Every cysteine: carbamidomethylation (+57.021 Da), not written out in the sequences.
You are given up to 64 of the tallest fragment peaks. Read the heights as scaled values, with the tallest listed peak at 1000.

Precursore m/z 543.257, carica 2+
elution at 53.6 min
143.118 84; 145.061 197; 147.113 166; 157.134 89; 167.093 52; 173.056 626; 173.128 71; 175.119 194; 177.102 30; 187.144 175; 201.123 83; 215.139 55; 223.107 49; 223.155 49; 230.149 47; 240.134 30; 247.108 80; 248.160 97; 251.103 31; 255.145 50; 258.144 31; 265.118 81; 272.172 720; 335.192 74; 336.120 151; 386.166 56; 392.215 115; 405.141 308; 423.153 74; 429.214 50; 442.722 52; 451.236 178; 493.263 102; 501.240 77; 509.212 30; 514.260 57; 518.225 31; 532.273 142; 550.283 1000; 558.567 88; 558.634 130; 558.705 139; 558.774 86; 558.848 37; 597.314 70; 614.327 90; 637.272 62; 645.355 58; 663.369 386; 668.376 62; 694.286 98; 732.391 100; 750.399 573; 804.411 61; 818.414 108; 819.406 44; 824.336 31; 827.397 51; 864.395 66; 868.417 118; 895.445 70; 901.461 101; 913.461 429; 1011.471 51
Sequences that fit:
- (+43.01)-EYSIGTGSTK (very high)
Formula: C45H72N12O19
Matched intensity: 58%
Cleavages seen: 9 of 9
Measured neutral mass: 1084.499 Da
Residues the ladder does not order: none
Peaks accounted for:
m/z 145.061: a_1
m/z 147.113: y_1
m/z 173.056: b_1
m/z 173.128: int(SI-CO)
m/z 201.123: int(SI)
m/z 223.107: int(YS-CO)
m/z 230.149: y_2-H2O
m/z 240.134: int(SIG-H2O)
m/z 248.160: y_2
m/z 251.103: int(YS)
m/z 258.144: int(SIG)
m/z 335.192: y_3
m/z 336.120: b_2
m/z 392.215: y_4
m/z 405.141: b_3-H2O
m/z 423.153: b_3
m/z 493.263: y_5
m/z 518.225: b_4-H2O
m/z 532.273: y_6-H2O
m/z 550.283: y_6
m/z 645.355: y_7-H2O
m/z 663.369: y_7
m/z 732.391: y_8-H2O
m/z 750.399: y_8
m/z 895.445: y_9-H2O
m/z 913.461: y_9

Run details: The analysed material came from Homo sapiens. Sample details: strain: NB4; material: cells; medium: RPMI-1640; method: label-free nanoLC-MS/MS, Q Exactive, Top10 HCD. Digestion protease: trypsin. Fragmentation by HCD.